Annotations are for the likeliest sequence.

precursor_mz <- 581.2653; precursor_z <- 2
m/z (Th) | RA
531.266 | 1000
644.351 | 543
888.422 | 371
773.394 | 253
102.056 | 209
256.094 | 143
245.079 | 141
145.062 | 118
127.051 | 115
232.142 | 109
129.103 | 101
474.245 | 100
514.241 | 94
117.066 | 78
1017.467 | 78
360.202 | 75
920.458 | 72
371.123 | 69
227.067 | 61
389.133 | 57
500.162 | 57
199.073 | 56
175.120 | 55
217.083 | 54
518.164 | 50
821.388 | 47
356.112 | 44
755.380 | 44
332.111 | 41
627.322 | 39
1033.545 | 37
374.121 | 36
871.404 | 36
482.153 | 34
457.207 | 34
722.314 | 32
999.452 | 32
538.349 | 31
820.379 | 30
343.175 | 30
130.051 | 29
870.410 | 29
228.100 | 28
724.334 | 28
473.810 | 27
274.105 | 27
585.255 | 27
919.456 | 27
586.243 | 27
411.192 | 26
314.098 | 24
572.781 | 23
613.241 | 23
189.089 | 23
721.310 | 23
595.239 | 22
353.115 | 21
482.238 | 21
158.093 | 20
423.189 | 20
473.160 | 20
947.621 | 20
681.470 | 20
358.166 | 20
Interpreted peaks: 175.120 (y1), 232.142 (y2), 360.202 (y3), 474.245 (y4), 531.266 (y5), 644.351 (y6), 773.394 (y7), 888.422 (y8), 1017.467 (y9), 145.062 (b2), 274.105 (b3), 389.133 (b4), 158.093 (y1-NH3), 343.175 (y3-NH3), 514.241 (y5-NH3), 627.322 (y6-NH3), 755.380 (y7-H2O), 870.410 (y8-H2O), 871.404 (y8-NH3), 999.452 (y9-H2O), 127.051 (b2-H2O), 256.094 (b3-H2O), 371.123 (b4-H2O), 500.162 (b5-H2O), 117.066 (a2), 189.089 (int. SE-CO), 199.073 (int. SE-H2O), 217.083 (int. SE), 227.067 (int. ED-H2O), 245.079 (int. ED), 314.098 (int. SED-H2O), 332.111 (int. SED), 356.112 (int. EDE-H2O), 374.121 (int. EDE), 102.056 (imm. E)
Candidate peptides: {"GSEDELGNQGR": "99%"}
Elemental formula: C44H72N16O21; Precursor error: +8.8 ppm; Matched intensity: 82%; Bond coverage: 9 of 10; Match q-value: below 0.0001; Protein's organism: Acididesulfobacillus acetoxydans; Order not shown by the fragments: G1-S2

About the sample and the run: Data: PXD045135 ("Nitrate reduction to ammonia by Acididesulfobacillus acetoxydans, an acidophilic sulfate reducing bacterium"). organism=Acididesulfobacillus acetoxydans. Sample conditions: strain: DSM 29876; material: cells; medium: anoxic basal medium with glycerol and yeast extract; time: mid-exponential phase; treatment: nitrate as electron acceptor (20 mM nitrate). For digestion, trypsin was used. MS instrument: Orbitrap Exploris 480 | fragmentation: HCD.